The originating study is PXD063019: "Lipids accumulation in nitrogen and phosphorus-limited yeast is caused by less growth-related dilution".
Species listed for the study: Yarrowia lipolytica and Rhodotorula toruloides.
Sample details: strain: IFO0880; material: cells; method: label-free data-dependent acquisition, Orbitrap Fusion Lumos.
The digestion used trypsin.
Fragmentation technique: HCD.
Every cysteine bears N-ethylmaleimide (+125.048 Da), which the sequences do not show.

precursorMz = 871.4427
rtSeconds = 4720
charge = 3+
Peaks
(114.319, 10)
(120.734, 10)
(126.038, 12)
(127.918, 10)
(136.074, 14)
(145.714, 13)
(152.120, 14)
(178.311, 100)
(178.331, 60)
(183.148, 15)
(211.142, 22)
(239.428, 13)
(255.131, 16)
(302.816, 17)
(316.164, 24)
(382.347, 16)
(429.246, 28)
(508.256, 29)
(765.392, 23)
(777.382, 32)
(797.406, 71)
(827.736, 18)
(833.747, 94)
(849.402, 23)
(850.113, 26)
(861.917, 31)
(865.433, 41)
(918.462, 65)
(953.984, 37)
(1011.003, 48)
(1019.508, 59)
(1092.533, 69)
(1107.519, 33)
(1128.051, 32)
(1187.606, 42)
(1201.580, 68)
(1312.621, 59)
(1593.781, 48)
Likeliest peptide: LPFAYNALEPAISSQIM(+15.99)ELHHSK - confident
Modified residues: oxidation on M17; Chemical formula: C118H182N30O35S; Explained intensity: 69%; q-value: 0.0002; Protein: Superoxide dismutase (AAT19DRAFT_15909, A0A2T0A5F0); Protein positions: 22-44; Taxon: Rhodotorula toruloides; Neutral mass: 2611.306 Da; Order not fixed by the main ion series: P10-A11, S13-L19, H20-K23
Annotation:
- 833.747: y_22^3+
- 797.406: y_14^2+
- 1092.533: y_19^2+
- 1201.580: y_21^2+
- 918.462: y_16^2+
- 1019.508: b_9
- 1312.621: y_11
- 1593.781: y_14
- 1011.003: y_18^2+
- 1187.606: b_11
- 865.433: precursor-H2O^3+
- 953.984: y_17^2+
- 1128.051: y_20^2+
- 777.382: b_7
- 861.917: y_15^2+
- 508.256: y_4
- 429.246: b_4
- 316.164: int PFA
- 211.142: b_2
- 183.148: a_2
- 136.074: immonium Y